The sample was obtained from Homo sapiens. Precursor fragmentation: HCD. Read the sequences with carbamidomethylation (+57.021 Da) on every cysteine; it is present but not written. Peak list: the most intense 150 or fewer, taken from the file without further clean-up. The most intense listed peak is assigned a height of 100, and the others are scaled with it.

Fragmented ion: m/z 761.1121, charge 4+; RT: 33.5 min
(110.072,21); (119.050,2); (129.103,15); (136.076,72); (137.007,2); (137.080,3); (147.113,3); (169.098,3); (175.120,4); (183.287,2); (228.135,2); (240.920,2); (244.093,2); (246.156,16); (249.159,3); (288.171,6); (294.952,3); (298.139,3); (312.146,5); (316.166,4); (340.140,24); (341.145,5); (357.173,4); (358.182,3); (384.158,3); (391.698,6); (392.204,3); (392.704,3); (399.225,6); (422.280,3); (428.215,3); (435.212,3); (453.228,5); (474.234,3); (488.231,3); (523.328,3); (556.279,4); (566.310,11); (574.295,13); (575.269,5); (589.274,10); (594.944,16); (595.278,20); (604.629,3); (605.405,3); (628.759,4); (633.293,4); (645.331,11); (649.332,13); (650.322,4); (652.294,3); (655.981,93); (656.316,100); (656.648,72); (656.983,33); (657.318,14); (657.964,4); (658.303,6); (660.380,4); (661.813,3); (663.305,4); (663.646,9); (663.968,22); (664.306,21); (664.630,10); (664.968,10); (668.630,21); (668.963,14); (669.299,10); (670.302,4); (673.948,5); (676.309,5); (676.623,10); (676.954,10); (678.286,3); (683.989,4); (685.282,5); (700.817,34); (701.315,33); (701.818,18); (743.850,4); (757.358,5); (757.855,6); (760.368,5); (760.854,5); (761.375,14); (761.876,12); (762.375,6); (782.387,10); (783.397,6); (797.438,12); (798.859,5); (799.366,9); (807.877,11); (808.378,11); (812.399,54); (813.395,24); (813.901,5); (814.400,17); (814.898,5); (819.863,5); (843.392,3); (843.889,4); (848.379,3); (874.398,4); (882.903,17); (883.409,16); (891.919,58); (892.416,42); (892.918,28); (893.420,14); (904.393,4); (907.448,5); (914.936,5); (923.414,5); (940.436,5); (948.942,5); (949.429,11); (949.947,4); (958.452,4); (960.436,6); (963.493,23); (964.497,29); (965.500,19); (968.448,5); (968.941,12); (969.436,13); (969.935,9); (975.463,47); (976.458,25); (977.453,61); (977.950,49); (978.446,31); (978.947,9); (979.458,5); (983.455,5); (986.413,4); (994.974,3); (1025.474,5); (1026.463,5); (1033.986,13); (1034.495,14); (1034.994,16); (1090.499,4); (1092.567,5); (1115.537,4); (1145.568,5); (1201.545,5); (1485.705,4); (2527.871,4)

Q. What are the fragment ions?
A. H immonium = 110.07, y1-H2O = 129.10, Y immonium = 136.08, Y immonium iso1 = 137.08, y1 = 147.11, PA internal = 169.10, PAE internal = 298.14, b6-H2O++ = 316.17, YGY internal = 384.16, y6++ = 399.23, y3 = 422.28, b8++ = 488.23, y4 = 523.33, b5-H2O = 574.30, y15+++ = 594.94, y15+++ iso1 = 595.28, b6 = 649.33, y5 = 660.38, y6 = 797.44, y13-H2O++ = 798.86, y13-NH3++ = 799.37, y13++ = 807.88, y13++ iso1 = 808.38, b7 = 812.40, b7 iso1 = 813.40, b7 iso2 = 814.40, y14++ = 843.39, b15-NH3++ = 843.89, y15-H2O++ = 882.90, y15-H2O++ iso1 = 883.41, y15++ = 891.92, y15++ iso1 = 892.42, y15++ iso2 = 892.92, y15++ iso3 = 893.42, y16-NH3++ = 940.44, y16++ = 948.94, b8-NH3 = 958.45, y17-H2O++ = 968.45, y17-NH3++ = 968.94, y17-NH3++ iso1 = 969.44, y17-NH3++ iso2 = 969.94, b8 = 975.46, b8 iso1 = 976.46, y17++ = 977.45, y17++ iso1 = 977.95, y17++ iso2 = 978.45, y17++ iso3 = 978.95, y18-NH3++ = 1025.47, y18++ = 1033.99, y18++ iso1 = 1034.50, y18++ iso2 = 1034.99, y19++ = 1115.54, b10 = 1145.57, y10 = 1201.55, y12 = 1485.71

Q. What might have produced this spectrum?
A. KQATYGYYLGNPAEFHDSSDHHTFKK (99%)